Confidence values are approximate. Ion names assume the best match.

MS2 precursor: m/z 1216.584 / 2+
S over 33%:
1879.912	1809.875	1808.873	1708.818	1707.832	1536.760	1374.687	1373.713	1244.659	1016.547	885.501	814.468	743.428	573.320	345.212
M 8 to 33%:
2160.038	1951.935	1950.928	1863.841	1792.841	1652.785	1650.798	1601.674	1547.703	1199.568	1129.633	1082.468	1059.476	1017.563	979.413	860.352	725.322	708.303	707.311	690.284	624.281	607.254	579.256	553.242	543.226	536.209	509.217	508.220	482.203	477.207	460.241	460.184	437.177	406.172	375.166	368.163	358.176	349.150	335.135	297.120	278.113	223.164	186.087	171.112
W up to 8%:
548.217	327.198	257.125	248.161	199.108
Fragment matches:
248.16 → y2 +TK
345.21 → y3 +P
460.24 → y4 +D
573.32 → y5 +I
743.43 → y7 +GI
814.47 → y8 +A
885.50 → y9 +A
1016.55 → y10 +M
1129.63 → y11 +L
1244.66 → y12 +D
1373.71 → y13 +E
1536.76 → y14 +Y
1650.80 → y15 +N
1707.83 → y16 +G
1808.87 → y17 +T
1879.91 → y18 +A
1950.93 → y19 +A
368.16 → b3 +FGY
482.20 → b4 +N
553.24 → b5 +A
624.28 → b6 +A
725.32 → b7 +T
327.20 → y3-H2O
536.21 → b5-NH3
607.25 → b6-NH3
707.31 → b7-H2O
708.30 → b7-NH3
1601.67 → b15-NH3
171.11 → internal GI
186.09 → internal NA
199.11 → internal PT
257.13 → internal NAA
278.11 → internal YN
335.14 → internal GYN
349.15 → internal YNA
406.17 → internal GYNA
1809.88 → y17 M+1
1951.94 → y19 M+1
Rank 1: FGYNAATGNYEDLMAAGIIDPTK [good]
Calculated monoisotopic mass: 2431.1366 Da
Cleavages seen: 18 of 22
Observed mass: 2431.153 Da

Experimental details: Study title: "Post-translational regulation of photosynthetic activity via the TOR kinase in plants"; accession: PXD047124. Biological source: Nicotiana benthamiana. Recorded for this sample: material: leaf; treatment: biotin labelling; time: 30 min; extract: streptavidin enrichment of biotinylated proteins. Protease used: trypsin. Note that the data were acquired on Q Exactive with HCD fragmentation.